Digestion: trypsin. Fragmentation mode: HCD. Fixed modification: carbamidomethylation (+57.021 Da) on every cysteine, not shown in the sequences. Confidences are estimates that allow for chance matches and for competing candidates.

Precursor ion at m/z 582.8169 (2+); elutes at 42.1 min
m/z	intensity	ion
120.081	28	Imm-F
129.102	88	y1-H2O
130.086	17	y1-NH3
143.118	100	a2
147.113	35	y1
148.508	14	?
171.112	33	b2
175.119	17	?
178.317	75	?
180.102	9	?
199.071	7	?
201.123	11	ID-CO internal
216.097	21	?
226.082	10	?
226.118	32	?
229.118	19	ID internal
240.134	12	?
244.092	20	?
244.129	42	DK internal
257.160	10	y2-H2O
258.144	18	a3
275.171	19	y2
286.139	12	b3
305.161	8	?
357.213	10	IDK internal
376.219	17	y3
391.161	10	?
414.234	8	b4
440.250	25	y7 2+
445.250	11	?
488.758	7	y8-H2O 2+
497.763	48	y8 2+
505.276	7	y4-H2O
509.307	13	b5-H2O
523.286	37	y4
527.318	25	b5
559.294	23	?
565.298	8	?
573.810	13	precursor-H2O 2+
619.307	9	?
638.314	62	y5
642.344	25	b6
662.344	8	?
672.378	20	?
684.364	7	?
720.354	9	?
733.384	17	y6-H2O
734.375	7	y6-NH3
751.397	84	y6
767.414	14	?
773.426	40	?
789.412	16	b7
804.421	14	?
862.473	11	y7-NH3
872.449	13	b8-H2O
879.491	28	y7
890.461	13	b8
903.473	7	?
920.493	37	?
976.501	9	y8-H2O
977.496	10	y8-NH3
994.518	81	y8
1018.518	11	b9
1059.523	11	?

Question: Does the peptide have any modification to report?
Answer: None.

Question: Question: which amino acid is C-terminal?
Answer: That is lysine (K).

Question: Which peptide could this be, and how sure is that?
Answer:
#1 GIDKLDFTQK (confident, 99%)

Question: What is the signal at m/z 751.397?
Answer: The identity of the m/z 751.397 peak is y6: the last 6 residues (LDFTQK), charge 1+.

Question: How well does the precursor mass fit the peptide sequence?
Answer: Calculation gives m/z 582.8166, hence an error of +0.5 ppm.

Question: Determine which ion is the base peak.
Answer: Ion a2 is the peak at m/z 143.118: the first 2 residues (GI), charge 1+, minus CO.